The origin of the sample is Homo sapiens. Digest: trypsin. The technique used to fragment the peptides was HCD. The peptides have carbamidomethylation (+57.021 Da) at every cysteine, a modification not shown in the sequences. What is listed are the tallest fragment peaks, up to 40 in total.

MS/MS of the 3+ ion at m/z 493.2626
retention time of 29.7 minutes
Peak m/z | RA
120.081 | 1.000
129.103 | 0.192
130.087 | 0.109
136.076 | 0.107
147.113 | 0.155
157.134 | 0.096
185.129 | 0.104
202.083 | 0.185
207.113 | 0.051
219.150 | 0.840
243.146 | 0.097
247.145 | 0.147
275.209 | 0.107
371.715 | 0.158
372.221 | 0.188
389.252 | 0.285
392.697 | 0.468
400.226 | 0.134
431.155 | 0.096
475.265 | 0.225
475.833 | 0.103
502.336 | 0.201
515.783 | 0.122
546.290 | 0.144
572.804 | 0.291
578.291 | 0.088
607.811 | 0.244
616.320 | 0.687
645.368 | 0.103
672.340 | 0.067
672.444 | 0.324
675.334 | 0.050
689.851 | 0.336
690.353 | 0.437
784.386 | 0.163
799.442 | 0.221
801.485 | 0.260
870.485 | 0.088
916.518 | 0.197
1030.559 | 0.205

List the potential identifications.
VFSNNDEGLINKK
Certainty: 0.99

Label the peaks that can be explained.
m/z 120.081: Imm-F
m/z 129.103: y1-H2O
m/z 130.087: y1-NH3
m/z 147.113: y1
m/z 202.083: int SN
m/z 219.150: a2
m/z 243.146: int NK
m/z 247.145: b2
m/z 275.209: y2
m/z 372.221: y3-NH3
m/z 389.252: y3
m/z 431.155: int SNND
m/z 502.336: y4
m/z 515.783: y9++
m/z 572.804: y10++
m/z 607.811: y11-NH3++
m/z 616.320: y11++
m/z 672.444: y6
m/z 689.851: y12++
m/z 690.353: y12++ 13C
m/z 801.485: y7
m/z 916.518: y8
m/z 1030.559: y9

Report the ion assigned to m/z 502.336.
The peak at m/z 502.336 is y4: the last 4 residues (INKK), charge 1+.

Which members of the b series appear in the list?
b2.

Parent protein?
F-box/LRR-repeat protein 2 (FBXL2, Q9UKC9), residues 2 to 14.